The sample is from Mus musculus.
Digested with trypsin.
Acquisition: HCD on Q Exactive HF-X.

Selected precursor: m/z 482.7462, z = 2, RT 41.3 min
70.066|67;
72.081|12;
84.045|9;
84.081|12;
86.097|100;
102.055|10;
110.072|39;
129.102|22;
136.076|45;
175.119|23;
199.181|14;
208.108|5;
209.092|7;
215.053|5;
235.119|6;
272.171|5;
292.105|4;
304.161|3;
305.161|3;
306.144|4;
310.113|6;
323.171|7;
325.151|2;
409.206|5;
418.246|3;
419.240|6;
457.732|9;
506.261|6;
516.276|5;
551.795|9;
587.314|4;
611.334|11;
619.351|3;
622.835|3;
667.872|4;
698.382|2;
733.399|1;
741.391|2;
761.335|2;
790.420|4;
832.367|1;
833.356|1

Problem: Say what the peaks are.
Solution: 175.119 y1 +R; 272.171 y2 +P; 419.240 y3 +F; 619.351 y5 +SL; 733.399 y6 +N; 790.420 y7 +G; 70.066 P immonium; 86.097 L/I immonium

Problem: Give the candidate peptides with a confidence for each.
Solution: SSGNSLFPR (firm, 99%)